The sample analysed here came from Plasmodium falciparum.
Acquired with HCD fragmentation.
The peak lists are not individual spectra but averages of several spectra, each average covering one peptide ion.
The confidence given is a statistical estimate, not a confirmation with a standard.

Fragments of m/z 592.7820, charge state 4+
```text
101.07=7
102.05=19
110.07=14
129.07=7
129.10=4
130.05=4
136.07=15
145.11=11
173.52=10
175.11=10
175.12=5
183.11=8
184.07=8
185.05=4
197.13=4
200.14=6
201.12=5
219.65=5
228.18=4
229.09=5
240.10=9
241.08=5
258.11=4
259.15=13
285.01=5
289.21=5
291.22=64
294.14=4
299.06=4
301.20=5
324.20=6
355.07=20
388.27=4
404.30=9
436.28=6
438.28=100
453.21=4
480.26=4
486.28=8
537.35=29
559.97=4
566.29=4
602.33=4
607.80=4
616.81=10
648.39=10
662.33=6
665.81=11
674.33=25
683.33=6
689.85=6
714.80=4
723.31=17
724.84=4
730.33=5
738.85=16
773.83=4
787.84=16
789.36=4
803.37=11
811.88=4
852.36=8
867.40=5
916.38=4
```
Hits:
- (itraq4)-NINTFRS(ph)GTDDEEQVFK(itraq4) (confidence 0.55)
- (itraq4)-NINT(ph)FRSGTDDEEQVFK(itraq4) (confidence 0.25)
- (itraq4)-NINTFRSGT(ph)DDEEQVFK(itraq4) (confidence 0.15)
Explained peaks, assuming the first: 291.22 (y1), 438.28 (y2), 219.65 (y2++), 537.35 (y3), 259.15 (b1), 486.28 (b3), 723.31 (b11++), 787.84 (b12++), 852.36 (b13++), 916.38 (b14++), 648.39 (y4-NH3), 480.26 (b7-H3PO4++), 616.81 (b10-H3PO4++), 674.33 (b11-H3PO4++), 714.80 (b11-NH3++), 738.85 (b12-H3PO4++), 803.37 (b13-H3PO4++), 867.40 (b14-H3PO4++), 240.10 (EQ-H2O internal), 258.11 (EQ internal), 101.07 (Q immonium), 102.05 (E immonium), 145.11 (whole tag)